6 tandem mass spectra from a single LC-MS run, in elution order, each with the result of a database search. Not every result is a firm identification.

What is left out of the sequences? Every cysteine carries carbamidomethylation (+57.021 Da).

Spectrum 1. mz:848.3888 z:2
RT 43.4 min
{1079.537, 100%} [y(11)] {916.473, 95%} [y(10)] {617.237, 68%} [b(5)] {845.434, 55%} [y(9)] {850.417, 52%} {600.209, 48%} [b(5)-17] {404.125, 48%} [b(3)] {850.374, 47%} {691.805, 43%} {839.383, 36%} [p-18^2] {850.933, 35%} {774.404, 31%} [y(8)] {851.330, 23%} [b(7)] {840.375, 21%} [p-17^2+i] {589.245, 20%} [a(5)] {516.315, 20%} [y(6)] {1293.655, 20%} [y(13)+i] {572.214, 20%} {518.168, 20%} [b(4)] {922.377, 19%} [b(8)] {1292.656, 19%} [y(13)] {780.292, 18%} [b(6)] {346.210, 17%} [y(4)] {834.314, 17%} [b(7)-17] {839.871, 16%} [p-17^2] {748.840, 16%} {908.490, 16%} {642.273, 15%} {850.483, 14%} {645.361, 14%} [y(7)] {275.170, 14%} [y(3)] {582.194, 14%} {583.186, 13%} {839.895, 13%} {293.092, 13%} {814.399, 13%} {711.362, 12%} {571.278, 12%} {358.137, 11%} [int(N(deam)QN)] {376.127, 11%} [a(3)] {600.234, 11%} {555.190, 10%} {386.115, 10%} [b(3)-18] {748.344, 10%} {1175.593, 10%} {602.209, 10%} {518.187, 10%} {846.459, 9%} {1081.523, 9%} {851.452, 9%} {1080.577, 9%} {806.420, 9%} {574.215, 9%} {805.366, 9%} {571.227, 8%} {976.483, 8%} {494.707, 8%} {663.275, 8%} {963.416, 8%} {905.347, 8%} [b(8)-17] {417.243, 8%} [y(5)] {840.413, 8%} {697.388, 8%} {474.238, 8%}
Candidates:
1) CN(deam)QNVYAAEEVAAAGK (fair)
2) CNQ(deam)NVYAAEEVAAAGK (speculative)
Positional isomers that this scan does not fully resolve.

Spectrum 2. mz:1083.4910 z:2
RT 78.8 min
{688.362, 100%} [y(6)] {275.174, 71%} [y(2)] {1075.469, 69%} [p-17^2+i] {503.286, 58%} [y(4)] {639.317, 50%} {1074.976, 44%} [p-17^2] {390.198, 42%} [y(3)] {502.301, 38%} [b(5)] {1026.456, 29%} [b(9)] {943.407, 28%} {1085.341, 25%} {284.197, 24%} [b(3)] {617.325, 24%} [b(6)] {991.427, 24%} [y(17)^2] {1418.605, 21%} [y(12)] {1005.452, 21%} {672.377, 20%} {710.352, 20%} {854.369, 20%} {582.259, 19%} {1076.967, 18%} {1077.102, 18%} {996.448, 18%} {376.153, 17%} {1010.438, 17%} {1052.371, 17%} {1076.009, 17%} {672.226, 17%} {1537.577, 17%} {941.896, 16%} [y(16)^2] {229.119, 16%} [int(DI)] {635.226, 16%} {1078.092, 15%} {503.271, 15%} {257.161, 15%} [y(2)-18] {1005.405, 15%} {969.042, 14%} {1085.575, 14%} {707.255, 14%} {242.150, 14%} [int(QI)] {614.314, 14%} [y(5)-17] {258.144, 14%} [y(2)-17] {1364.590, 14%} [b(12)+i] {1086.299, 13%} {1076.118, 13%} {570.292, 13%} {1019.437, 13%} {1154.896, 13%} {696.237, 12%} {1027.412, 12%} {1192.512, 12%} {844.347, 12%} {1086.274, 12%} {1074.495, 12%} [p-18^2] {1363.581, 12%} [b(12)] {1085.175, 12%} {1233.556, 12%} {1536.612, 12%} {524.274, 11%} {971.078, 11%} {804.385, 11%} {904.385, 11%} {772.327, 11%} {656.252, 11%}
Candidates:
1) LAVAFDMYDISDDGQIDQK with a sodium ion in place of a proton (+21.982 Da); the site is not settled (good)

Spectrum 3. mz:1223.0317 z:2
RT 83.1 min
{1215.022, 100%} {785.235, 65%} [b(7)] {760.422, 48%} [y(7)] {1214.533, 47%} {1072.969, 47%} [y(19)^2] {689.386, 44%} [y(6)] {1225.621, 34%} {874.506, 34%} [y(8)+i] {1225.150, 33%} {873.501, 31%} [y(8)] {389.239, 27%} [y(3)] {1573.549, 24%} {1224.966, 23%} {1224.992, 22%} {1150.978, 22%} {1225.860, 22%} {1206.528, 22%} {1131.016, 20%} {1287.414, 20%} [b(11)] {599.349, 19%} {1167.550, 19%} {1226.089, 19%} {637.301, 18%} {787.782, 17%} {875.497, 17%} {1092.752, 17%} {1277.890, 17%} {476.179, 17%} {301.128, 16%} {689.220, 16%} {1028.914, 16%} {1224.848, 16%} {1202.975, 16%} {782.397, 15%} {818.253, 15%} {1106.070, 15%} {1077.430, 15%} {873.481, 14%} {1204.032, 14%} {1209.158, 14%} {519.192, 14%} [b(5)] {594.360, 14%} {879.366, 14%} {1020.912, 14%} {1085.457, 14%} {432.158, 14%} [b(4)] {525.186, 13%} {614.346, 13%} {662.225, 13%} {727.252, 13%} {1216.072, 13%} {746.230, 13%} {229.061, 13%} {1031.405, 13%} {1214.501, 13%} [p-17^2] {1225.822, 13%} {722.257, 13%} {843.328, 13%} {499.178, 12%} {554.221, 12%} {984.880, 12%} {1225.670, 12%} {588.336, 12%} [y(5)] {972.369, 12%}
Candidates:
1) NADMSEDMQQDAVDIATQALEK with a sodium ion in place of a proton (+21.982 Da) (unlocalised) (tentative)

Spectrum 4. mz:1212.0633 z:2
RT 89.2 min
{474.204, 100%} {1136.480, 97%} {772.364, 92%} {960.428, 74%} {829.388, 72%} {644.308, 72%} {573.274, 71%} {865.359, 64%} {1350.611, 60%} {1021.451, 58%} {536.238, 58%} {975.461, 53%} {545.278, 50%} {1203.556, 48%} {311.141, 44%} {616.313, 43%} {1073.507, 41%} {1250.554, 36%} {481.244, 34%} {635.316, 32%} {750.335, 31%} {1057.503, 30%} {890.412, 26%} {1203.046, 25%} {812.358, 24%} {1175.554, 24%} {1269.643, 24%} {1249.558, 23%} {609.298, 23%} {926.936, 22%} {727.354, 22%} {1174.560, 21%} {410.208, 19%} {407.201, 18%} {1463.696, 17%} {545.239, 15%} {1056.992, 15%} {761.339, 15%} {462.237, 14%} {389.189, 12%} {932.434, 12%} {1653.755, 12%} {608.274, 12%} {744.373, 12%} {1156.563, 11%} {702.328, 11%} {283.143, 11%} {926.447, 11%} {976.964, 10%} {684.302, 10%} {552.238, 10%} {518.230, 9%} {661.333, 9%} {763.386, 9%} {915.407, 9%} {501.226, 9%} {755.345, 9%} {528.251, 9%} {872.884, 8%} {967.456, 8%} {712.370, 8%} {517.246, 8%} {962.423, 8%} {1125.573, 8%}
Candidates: no peptide assigned

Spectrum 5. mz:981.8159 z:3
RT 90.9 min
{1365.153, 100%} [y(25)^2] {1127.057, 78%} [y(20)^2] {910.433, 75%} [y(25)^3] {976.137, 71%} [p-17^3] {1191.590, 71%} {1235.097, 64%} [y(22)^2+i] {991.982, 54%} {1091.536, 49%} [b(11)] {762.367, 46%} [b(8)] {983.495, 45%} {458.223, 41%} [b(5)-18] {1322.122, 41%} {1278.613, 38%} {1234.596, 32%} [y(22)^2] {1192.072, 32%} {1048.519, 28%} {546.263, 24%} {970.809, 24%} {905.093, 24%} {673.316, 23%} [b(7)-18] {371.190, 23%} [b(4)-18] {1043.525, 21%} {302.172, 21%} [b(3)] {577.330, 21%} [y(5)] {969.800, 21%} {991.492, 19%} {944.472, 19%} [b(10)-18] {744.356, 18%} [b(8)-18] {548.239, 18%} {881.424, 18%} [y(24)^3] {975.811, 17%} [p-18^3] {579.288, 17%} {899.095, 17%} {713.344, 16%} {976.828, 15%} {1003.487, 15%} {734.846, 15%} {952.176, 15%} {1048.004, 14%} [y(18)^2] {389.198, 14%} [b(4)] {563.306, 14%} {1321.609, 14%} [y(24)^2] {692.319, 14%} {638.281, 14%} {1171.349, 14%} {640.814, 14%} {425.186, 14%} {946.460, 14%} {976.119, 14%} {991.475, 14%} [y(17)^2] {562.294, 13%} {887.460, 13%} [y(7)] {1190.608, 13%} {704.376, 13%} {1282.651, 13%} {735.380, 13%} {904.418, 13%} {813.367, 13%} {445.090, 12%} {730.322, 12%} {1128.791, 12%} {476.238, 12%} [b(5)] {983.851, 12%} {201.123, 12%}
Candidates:
1) TLSSSSQASIEIDSLHEGVDFYSTITR (good)
Order not fixed by the main ion series: T1-L2, S6-Q7, I12-D20, F21-Y22, S23-R27

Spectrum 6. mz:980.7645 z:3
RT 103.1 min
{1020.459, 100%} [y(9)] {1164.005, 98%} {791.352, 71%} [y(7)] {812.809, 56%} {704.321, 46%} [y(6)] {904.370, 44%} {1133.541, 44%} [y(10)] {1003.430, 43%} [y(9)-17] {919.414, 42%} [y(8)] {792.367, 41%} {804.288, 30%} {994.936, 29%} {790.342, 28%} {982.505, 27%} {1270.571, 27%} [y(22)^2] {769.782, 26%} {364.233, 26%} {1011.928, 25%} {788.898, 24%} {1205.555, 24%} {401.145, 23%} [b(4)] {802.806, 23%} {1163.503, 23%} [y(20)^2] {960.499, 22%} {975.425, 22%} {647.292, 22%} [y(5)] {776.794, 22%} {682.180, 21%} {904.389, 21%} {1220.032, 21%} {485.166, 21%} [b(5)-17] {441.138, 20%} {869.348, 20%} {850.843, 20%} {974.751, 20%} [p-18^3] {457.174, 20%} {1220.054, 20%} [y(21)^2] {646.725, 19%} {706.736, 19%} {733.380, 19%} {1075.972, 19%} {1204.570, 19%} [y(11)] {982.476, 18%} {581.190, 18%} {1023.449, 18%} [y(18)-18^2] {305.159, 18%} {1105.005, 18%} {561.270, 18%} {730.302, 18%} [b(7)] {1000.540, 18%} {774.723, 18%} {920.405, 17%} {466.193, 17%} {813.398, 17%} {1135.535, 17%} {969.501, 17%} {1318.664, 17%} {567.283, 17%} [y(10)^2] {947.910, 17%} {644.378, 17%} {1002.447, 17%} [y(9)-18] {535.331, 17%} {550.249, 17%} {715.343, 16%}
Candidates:
1) DNNGTIDFTEFM(ox)LAIALTQSGDLDER, carrying a potassium ion in place of a proton (+37.956 Da) at an undetermined site (tentative)

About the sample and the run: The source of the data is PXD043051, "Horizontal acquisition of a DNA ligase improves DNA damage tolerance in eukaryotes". organism=Adineta vaga. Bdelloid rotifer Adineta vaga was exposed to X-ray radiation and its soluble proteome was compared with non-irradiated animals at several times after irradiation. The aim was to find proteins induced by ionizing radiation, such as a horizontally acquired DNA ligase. Sample details: material: whole animal soluble protein extract. Proteolysis: trypsin. The peptides were measured on timsTOF Pro.